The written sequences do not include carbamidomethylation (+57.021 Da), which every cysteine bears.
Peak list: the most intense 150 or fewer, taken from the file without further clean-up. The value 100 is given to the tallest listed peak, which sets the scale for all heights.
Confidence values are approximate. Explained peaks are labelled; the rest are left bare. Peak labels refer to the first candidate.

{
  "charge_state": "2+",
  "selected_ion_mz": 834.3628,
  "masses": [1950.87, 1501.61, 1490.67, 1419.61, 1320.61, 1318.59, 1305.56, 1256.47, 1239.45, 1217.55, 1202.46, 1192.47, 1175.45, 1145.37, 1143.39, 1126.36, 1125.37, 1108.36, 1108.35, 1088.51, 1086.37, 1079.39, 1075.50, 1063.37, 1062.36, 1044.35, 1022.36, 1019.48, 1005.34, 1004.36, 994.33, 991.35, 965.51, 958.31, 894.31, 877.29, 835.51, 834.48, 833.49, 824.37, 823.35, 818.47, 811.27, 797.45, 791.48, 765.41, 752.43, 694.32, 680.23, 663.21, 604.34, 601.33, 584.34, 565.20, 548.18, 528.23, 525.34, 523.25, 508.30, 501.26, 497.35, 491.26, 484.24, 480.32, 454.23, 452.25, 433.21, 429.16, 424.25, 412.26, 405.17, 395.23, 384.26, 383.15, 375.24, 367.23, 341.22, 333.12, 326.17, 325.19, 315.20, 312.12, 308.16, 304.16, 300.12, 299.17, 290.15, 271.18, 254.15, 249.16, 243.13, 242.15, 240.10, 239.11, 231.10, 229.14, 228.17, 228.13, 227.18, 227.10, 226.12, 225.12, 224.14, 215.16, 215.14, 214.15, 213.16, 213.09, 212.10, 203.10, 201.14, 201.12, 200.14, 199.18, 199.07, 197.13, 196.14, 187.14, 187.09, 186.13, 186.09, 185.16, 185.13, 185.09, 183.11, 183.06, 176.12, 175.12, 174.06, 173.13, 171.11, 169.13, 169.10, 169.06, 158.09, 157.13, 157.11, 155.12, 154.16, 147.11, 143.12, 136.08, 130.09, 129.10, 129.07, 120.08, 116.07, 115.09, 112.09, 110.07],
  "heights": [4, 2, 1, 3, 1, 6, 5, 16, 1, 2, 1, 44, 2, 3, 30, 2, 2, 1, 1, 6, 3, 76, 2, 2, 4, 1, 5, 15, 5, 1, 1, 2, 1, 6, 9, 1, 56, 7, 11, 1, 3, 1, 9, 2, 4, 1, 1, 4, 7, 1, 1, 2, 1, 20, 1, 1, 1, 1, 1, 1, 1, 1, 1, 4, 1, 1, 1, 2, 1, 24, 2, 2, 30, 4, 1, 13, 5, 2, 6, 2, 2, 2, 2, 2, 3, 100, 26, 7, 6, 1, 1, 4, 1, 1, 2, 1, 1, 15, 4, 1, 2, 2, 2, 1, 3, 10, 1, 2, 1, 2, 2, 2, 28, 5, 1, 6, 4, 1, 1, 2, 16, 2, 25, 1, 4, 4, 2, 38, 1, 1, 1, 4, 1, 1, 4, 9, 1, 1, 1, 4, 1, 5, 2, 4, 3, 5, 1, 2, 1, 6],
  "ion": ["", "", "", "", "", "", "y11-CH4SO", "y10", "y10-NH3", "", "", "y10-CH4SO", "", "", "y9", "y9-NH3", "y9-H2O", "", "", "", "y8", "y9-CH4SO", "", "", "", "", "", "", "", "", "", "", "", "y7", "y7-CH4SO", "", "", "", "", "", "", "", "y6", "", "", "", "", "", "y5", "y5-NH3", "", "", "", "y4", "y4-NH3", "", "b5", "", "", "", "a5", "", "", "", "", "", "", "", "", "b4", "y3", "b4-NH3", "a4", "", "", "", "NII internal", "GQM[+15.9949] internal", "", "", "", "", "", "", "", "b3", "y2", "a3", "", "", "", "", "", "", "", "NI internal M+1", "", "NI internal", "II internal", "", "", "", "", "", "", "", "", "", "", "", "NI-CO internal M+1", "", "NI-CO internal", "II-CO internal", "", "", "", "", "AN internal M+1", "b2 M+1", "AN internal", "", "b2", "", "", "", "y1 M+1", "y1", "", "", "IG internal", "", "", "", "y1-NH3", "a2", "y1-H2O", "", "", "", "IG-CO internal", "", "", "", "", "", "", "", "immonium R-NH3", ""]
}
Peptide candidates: {"IANIIGQM[+15.9949]MDCDDR": "98%"}
PTMs: oxidation on M8
Chemical formula: C65H110N20O25S3
Calculated monoisotopic mass: 1666.7113 Da
Intensity explained: 64%
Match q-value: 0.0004
Neutral mass: 1666.711 Da
Order not fixed by the main ion series: I1-A2

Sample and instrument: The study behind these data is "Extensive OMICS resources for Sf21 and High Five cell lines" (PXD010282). Species in the dataset: Spodoptera frugiperda and Trichoplusia ni. Experimental condition: strain: Sf21; material: cells; extract: tryptic peptides, high pH reversed-phase prefractionated; method: MaxQuant Andromeda peak list, HCD FTMS. Enzyme: trypsin. These are deconvoluted peaks, so an ion of higher charge, the precursor included, can appear at its 1+ m/z.